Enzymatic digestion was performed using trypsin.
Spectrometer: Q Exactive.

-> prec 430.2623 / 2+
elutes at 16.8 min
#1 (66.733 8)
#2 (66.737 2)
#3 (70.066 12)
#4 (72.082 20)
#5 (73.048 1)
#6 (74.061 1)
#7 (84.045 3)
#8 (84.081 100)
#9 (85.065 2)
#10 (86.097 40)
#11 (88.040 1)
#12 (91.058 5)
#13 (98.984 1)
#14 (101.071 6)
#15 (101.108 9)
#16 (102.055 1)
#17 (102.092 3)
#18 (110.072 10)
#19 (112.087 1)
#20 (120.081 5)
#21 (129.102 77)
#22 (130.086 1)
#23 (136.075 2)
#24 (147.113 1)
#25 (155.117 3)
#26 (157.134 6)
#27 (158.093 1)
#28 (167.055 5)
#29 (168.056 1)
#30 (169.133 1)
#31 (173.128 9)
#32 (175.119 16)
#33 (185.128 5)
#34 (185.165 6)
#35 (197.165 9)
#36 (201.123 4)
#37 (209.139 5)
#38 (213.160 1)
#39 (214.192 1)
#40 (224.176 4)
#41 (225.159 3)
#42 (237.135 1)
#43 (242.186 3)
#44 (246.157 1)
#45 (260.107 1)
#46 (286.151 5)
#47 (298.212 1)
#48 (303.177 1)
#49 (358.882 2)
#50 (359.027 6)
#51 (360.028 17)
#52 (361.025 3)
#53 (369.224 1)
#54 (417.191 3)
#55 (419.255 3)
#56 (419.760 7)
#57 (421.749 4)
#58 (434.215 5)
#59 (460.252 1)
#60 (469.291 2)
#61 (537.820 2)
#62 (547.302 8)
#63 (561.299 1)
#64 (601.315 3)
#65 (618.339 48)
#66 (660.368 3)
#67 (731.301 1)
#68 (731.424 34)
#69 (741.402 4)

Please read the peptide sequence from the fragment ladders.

Given a precursor m/z of 430.2623 and a charge of 2+, the neutral mass equals 858.510 Da.

y ions: C-terminus first, starting mass water plus a proton (19.018):
y1 175.119: +156.101 = R
y2 303.177: +128.058 = Q
y3 434.215: +131.038 = M
y4 547.302: +113.087 = L/I
y5 618.339: +71.037 = A
y6 731.424: +113.085 = L/I
From the last y ion up to MH+: 128.09 = K

Peptide: KLALMQR | calculated mass: 858.511 Da. The steps do not tell L from I, so the letters chosen there are not shown by the ladders.

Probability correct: 99%
Fragment ions: 84.081 = imm. K-NH3; 618.339 = y5; 86.097 = imm. L/I; 731.424 = y6; 175.119 = y1; 101.108 = a1; 547.302 = y4; 101.071 = imm. Q; 286.151 = y2-NH3; 434.215 = y3; 421.749 = p-NH3++; 224.176 = b2-H2O; 242.186 = b2; 84.045 = imm. Q-NH3; 225.159 = b2-NH3; 417.191 = y3-NH3; 601.315 = y5-NH3; 158.093 = y1-NH3; 112.087 = imm. R-NH3; 298.212 = int(LAL); 214.192 = a2; 303.177 = y2